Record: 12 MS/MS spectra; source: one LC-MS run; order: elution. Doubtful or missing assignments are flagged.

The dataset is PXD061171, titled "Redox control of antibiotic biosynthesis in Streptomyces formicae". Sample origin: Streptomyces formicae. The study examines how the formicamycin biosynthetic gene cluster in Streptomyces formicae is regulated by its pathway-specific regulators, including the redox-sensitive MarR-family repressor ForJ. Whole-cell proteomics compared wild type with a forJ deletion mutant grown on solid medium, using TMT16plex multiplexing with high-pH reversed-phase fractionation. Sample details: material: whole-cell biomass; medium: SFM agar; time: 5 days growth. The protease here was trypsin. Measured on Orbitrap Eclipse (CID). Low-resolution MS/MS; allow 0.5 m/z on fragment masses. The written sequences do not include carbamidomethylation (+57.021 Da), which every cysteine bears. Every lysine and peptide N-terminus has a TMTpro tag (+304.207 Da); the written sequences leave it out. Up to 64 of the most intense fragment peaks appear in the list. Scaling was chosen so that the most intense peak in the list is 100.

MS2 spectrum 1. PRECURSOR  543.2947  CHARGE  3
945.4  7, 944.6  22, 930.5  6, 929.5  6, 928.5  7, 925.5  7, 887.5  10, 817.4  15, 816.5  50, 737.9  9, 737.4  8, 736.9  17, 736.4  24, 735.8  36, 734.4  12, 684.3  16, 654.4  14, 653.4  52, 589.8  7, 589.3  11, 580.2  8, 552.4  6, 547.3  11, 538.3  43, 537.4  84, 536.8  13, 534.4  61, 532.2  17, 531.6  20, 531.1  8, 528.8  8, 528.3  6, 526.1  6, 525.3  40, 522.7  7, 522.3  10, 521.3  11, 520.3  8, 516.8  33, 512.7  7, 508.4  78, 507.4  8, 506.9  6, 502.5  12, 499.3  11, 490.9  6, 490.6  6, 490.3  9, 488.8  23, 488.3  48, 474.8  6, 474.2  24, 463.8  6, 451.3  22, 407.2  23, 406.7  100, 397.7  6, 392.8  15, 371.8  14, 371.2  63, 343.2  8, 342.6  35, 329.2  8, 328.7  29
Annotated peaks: 451.3: y_1 +K; 538.3: y_2 +S; 653.4: y_3 +D; 816.5: y_4 +Y; 887.5: y_5 +A; 944.6: y_6 +G; 490.3: b_2 +GQ; 547.3: b_3 +G; 684.3: b_4 +H; 342.6: b_4^2; 371.2: b_5^2 +G; 406.7: b_6^2 +A; 488.3: b_7^2 +Y; 589.3: b_9^2 +DS; 520.3: y_2-18; 463.8: y_6-18^2; 536.8: b_8-18^2; 537.4: parent-18^3; 654.4: y_3 iso1; 817.4: y_4 iso1; 945.4: y_6 iso1
Top candidate: GQGHGAYDSK 0.99
Modified residues: only the fixed ones
Mass error: +0.7 ppm
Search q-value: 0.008
Protein: Peptidase S33 tripeptidyl aminopeptidase-like C-terminal domain-containing protein (KY5_5292c, A0A291QET1)
Species: Streptomyces formicae

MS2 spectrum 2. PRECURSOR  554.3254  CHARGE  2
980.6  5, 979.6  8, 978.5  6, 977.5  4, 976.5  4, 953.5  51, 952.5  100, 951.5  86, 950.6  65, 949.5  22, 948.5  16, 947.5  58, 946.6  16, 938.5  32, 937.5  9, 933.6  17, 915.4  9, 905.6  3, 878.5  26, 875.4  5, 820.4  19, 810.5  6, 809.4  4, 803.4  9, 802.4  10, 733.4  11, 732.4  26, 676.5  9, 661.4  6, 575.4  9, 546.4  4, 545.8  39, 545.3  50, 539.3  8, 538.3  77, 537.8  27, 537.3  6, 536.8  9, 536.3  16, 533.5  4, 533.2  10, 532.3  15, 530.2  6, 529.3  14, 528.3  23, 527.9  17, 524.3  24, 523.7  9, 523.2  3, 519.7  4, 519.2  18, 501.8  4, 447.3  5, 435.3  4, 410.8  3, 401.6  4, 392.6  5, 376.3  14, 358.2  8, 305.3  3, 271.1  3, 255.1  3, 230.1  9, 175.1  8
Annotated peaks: 175.1: y_1 +R; 661.4: y_6; 732.4: y_7 +A; 376.3: b_1 +A; 447.3: b_2 +A; 575.4: b_3 +Q; 676.5: b_4 +T; 820.4: b_6 +GS; 933.6: b_7 +L; 802.4: b_6-18; 915.4: b_7-18; 905.6: a_7; 545.3: parent-18^2
Top candidate: AAQTGSLR 0.99
Modified residues: only the fixed ones
Mass error: -0.6 ppm
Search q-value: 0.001
Protein: AAA+ ATPase domain-containing protein (KY5_5107c, A0A291QFB1)
Species: Streptomyces formicae

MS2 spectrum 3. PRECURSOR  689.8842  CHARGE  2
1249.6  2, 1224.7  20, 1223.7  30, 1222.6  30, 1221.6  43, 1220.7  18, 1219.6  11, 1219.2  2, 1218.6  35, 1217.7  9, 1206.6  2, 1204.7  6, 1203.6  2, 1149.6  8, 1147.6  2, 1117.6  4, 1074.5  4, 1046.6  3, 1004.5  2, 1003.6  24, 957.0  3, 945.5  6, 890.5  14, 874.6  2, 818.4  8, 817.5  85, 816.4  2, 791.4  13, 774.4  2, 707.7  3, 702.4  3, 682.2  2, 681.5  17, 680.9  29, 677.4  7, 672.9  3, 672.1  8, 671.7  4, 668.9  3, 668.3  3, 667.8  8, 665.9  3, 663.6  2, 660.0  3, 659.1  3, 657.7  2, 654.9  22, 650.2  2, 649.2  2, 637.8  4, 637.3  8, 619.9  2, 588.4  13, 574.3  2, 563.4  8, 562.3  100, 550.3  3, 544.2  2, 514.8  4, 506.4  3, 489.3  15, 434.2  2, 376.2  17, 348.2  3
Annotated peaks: 434.2: y_4; 562.3: y_6 +GA; 677.4: y_7 +D; 791.4: y_8 +N; 890.5: y_9 +V; 1003.6: y_10 +L; 376.2: b_1 +A; 489.3: b_2 +L; 588.4: b_3 +V; 702.4: b_4 +N; 817.5: b_5 +D; 874.6: b_6 +G; 945.5: b_7 +A; 1046.6: b_8 +T; 1117.6: b_9 +A; 1204.7: b_10 +S; 544.2: y_6-18; 774.4: y_8-17; 348.2: a_1; 680.9: parent-18^2; 563.4: y_6 iso1; 818.4: b_5 iso1; 1004.5: y_10 iso1
Top candidate: ALVNDGATASR 0.99
Modified residues: only the fixed ones
Mass error: +0.1 ppm
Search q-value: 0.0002

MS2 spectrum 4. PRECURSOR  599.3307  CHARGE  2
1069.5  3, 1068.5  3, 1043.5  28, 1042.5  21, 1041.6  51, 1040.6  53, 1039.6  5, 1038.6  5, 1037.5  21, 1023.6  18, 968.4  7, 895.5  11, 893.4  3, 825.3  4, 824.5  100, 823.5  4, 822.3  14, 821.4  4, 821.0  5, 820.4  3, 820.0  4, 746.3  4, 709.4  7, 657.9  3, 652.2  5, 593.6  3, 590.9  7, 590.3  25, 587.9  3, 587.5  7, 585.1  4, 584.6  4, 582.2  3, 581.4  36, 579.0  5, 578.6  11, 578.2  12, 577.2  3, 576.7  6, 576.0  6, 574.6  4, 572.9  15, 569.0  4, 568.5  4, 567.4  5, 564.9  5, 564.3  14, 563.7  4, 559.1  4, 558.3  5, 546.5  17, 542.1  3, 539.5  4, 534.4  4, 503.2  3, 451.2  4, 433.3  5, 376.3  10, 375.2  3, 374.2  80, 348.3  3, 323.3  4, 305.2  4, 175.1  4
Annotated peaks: 175.1: y_1 +R; 374.2: y_3 +AQ; 652.2: y_5 +YD; 822.3: y_7 +GL; 376.3: b_1 +A; 433.3: b_2 +G; 546.5: b_3 +L; 709.4: b_4 +Y; 824.5: b_5 +D; 895.5: b_6 +A; 1023.6: b_7 +Q; 348.3: a_1; 590.3: parent-18^2; 375.2: y_3 iso1; 823.5: y_7 iso1; 825.3: b_5 iso1
Top candidate: AGLYDAQR 0.80

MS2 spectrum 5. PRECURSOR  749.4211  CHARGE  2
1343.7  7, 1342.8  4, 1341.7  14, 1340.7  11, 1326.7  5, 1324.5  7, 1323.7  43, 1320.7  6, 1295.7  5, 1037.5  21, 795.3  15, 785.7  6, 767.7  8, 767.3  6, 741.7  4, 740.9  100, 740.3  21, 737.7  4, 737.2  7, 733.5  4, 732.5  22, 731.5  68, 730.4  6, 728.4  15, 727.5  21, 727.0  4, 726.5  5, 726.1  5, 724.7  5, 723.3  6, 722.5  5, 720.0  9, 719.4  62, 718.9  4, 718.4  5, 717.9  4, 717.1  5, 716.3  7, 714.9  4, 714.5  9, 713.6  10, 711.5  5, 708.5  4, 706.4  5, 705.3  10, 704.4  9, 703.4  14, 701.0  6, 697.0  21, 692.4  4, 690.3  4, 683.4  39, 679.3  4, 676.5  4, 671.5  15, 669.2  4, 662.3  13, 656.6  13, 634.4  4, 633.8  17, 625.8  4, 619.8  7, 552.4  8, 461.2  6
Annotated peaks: 795.3: y_7; 1037.5: y_9 +LE; 461.2: b_1 +R; 703.4: b_3 +LE; 1323.7: b_9; 662.3: b_9^2; 1295.7: a_9; 740.3: parent-18^2; 1324.5: b_9 iso1
Top candidate: RLEATGYVER 0.90
Modified residues: only the fixed ones
Mass error: +0.3 ppm
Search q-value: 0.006
Protein: Organic hydroperoxide resistance transcriptional regulator (KY5_6068, A0A291QHU8)
Species: Streptomyces formicae

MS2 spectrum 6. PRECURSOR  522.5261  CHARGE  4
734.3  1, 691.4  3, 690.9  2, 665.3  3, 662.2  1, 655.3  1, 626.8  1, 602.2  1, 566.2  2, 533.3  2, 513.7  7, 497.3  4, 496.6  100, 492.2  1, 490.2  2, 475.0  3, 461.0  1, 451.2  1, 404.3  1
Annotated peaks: 665.3: y_5; 690.9: y_12^2; 475.0: b_11^3
Top candidate: VESSGASHHLLVDFER 0.90
Modified residues: only the fixed ones
Mass error: -0.7 ppm
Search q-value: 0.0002
Protein: DUF3558 domain-containing protein (KY5_4573c, A0A291QD14)
Species: Streptomyces formicae

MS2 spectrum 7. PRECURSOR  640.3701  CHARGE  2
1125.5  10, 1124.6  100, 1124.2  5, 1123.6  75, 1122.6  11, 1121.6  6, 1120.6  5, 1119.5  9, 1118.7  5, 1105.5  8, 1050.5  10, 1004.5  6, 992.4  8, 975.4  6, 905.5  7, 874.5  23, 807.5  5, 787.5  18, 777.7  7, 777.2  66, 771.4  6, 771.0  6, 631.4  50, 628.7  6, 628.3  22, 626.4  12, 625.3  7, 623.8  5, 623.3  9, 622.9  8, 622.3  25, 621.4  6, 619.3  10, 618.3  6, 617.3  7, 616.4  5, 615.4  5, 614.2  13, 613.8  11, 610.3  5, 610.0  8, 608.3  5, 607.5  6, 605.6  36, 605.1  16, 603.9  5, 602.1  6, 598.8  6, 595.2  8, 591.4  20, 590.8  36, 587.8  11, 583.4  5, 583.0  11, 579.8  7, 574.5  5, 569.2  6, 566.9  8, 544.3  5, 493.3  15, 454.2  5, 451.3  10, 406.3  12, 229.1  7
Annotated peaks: 787.5: y_7; 874.5: y_8 +S; 406.3: b_1 +T; 493.3: b_2 +S; 905.5: b_6; 1105.5: b_8 +SL; 631.4: parent-18^2
Top candidate: TSPPFASLR 0.98
Modified residues: only the fixed ones
Mass error: -0.0 ppm
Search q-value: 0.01
Protein: Carboxylic ester hydrolase (KY5_1019c, A0A291Q3G6)
Species: Streptomyces formicae

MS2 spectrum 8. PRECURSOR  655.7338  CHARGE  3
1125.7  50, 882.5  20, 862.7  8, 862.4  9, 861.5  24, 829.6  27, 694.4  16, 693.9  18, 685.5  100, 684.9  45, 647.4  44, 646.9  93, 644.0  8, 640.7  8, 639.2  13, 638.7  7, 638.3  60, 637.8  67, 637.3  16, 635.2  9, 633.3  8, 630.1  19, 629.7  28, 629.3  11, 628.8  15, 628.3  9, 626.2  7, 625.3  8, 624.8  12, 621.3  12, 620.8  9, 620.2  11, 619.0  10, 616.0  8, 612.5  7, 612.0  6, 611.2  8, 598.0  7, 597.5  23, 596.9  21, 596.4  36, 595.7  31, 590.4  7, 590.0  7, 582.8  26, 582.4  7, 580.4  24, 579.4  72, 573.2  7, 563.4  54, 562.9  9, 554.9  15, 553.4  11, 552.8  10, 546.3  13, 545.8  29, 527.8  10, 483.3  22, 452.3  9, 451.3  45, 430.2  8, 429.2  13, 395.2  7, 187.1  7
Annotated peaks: 451.3: y_1 +K; 579.4: y_2 +Q; 552.8: y_7^2; 861.5: b_6; 637.8: b_10^2; 693.9: b_11^2 +L; 630.1: y_9-18^2; 684.9: b_11-18^2; 452.3: y_1 iso1; 580.4: y_2 iso1; 862.4: b_6 iso1
Top candidate: TGLITAPVDTLQK 0.90
Modified residues: only the fixed ones
Mass error: -0.4 ppm
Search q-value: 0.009
Protein: Regulator of the mannose operon, ManO (KY5_3191c, A0A291Q942)
Species: Streptomyces formicae

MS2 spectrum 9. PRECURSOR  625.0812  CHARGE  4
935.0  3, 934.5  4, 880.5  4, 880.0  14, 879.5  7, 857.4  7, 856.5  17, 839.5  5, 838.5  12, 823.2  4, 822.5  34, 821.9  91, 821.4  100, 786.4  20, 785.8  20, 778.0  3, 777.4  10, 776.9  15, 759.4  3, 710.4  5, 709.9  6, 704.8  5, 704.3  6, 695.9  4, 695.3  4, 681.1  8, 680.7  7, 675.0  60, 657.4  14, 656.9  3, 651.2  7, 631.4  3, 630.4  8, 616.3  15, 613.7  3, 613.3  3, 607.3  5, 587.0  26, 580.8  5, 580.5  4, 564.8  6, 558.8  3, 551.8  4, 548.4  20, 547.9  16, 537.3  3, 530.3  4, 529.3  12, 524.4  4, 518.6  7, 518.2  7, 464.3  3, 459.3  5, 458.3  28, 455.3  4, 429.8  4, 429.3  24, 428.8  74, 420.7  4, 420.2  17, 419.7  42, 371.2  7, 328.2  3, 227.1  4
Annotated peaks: 371.2: y_3 +PVR; 458.3: y_4 +S; 529.3: y_5 +A; 630.4: y_6 +T; 759.4: y_7 +E; 856.5: y_8 +P; 428.8: y_8^2; 675.0: y_18^3; 786.4: b_11^2; 821.4: b_12^2 +A; 934.5: b_14^2 +PE; 838.5: y_8-18; 776.9: b_11-18^2; 459.3: y_4 iso1; 530.3: y_5 iso1; 631.4: y_6 iso1; 857.4: y_8 iso1
Top candidate: LGFGVHEYLSYAPETASPVR 0.99
Modified residues: only the fixed ones
Mass error: -0.7 ppm
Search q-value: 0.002
Protein: Desferrioxamine E biosynthesis protein DesD, Siderophore synthetase superfamily, group C, Siderophore synthetase component, ligase (KY5_2924, A0A291Q8I5)
Species: Streptomyces formicae

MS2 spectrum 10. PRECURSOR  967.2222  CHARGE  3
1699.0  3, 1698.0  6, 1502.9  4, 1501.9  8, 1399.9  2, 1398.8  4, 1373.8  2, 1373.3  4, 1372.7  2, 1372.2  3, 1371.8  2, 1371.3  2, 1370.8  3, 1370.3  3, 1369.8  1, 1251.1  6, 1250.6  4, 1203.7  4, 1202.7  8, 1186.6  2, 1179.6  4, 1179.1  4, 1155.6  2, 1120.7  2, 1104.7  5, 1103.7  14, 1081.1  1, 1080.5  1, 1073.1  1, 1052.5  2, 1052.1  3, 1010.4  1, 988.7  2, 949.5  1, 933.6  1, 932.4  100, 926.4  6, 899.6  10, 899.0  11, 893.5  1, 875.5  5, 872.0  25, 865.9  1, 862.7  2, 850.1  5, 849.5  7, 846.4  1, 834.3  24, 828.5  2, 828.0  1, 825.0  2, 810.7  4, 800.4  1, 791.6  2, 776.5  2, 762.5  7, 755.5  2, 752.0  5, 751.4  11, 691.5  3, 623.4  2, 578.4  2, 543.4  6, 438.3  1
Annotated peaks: 543.4: y_5; 755.5: y_7 +PD; 1501.9: y_11; 751.4: y_11^2; 1698.0: y_13 +PV; 849.5: y_13^2; 899.0: y_14^2 +V; 578.4: b_3 +SGE; 691.5: b_4 +L; 762.5: b_5 +A; 875.5: b_6 +L; 988.7: b_7 +L; 1103.7: b_8 +D; 1202.7: b_9 +V; 1398.8: b_11 +PV; 1179.1: b_17^2; 1104.7: b_8 iso1; 1203.7: b_9 iso1; 1399.9: b_11 iso1; 1502.9: y_11 iso1; 1699.0: y_13 iso1
Top candidate: SGELALLDVPVPGCKPDGVLVR 0.90
Modified residues: only the fixed ones
Mass error: -1.7 ppm
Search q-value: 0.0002
Protein: Myo-inositol 2-dehydrogenase (KY5_0161c, A0A291Q0G0)
Species: Streptomyces formicae

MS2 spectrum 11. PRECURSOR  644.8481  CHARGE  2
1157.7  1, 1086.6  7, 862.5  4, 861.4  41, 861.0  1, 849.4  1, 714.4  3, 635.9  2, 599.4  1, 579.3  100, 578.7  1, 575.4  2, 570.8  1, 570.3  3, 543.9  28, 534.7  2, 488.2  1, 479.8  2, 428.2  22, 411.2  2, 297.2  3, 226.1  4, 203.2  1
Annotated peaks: 203.2: y_2 +AL; 428.2: y_4 +PQ; 575.4: y_5 +F; 599.4: b_2 +FF; 714.4: b_3 +D; 861.4: b_4 +F; 1086.6: b_6 +PQ; 543.9: b_6^2; 1157.7: b_7 +A; 411.2: y_4-17; 635.9: parent-18^2; 862.5: b_4 iso1
Top candidate: FFDFPQAL 0.99
Modified residues: only the fixed ones
Mass error: -0.6 ppm
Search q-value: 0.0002
Protein: FAD-linked oxidoreductase family (KY5_3818, A0A291QBF2)
Species: Streptomyces formicae

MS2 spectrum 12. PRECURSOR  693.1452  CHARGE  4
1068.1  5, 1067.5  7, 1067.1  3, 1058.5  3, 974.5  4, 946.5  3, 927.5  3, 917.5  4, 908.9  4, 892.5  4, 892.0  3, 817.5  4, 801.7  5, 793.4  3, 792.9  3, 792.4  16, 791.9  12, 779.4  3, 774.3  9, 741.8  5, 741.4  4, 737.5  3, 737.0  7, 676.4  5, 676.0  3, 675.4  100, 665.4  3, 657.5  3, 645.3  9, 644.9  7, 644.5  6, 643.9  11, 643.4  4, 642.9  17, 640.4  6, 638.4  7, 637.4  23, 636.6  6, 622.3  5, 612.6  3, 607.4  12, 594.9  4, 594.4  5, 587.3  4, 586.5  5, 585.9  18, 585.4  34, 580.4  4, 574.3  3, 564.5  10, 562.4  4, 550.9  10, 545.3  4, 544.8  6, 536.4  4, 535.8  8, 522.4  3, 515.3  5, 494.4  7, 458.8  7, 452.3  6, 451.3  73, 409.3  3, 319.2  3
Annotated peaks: 451.3: y_1 +K; 637.4: y_2 +W; 741.4: y_10^2; 792.4: y_11^2 +T; 892.0: y_13^2 +TV; 927.5: y_14^2 +A; 817.5: b_5; 645.3: b_10^2; 452.3: y_1 iso1; 638.4: y_2 iso1
Top candidate: NTLALVATVTTTEDVLDAWK 0.90
Modified residues: only the fixed ones
Mass error: +2.2 ppm
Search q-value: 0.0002
Protein: Isochorismatase (KY5_1085c, A0A291Q3K7)
Species: Streptomyces formicae